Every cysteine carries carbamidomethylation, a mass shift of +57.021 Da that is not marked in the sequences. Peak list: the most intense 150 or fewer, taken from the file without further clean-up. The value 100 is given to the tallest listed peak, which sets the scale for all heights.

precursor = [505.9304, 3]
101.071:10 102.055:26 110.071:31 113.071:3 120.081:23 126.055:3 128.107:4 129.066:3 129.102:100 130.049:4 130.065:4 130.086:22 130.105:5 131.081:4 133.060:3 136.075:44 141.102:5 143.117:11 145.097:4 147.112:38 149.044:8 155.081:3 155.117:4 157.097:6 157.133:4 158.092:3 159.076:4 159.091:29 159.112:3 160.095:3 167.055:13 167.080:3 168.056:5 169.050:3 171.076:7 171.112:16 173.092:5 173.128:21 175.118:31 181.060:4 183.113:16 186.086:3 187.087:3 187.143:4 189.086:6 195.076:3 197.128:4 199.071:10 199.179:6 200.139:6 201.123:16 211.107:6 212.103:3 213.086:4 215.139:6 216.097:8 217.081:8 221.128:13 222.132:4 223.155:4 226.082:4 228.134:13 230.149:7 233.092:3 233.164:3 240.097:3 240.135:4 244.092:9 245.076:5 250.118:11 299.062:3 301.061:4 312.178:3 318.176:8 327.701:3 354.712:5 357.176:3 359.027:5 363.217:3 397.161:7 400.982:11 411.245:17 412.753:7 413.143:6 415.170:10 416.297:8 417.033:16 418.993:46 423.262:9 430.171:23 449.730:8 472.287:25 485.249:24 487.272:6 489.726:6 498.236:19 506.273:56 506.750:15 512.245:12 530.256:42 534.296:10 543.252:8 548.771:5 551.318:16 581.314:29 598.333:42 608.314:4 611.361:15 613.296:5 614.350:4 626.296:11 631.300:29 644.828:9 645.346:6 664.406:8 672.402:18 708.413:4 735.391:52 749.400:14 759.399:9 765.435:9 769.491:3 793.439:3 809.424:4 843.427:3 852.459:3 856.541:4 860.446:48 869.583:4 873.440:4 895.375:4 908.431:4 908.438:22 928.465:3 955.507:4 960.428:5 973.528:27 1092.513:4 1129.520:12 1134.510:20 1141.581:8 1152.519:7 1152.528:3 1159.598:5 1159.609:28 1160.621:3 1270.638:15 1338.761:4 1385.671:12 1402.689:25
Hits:
  INEWLTKTPDGNK - 99%
Modifications: none
Precursor mass error: -2.3 ppm
Explained intensity: 34%
Bond coverage: 11 of 12
Annotation: 102.055 -> Imm-E; 129.102 -> y1-H2O; 130.086 -> y1-NH3; 131.081 -> y2 2+; 147.112 -> y1; 159.091 -> Imm-W; 160.095 -> Imm-W 13C; 200.139 -> a2; 211.107 -> b2-NH3; 228.134 -> b2; 318.176 -> y3; 357.176 -> b3; 430.171 -> int(NEW); 485.249 -> b8-NH3 2+; 487.272 -> y9 2+; 512.245 -> y5-H2O; 530.256 -> y5; 543.252 -> b4; 613.296 -> y6-H2O; 631.300 -> y6; 644.828 -> y11 2+; 759.399 -> y7; 843.427 -> y8-NH3; 860.446 -> y8; 955.507 -> y9-H2O; 973.528 -> y9; 1159.609 -> y10; 1160.621 -> y10 13C; 1270.638 -> y11-H2O; 1385.671 -> y12-NH3; 1402.689 -> y12

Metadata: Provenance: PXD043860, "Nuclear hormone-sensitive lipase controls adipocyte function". The sample comes from Homo sapiens. The sample was digested using trypsin. Instrument used: Q Exactive. The peak lists were processed by MaxQuant, which moves fragments of known charge to their 1+ m/z.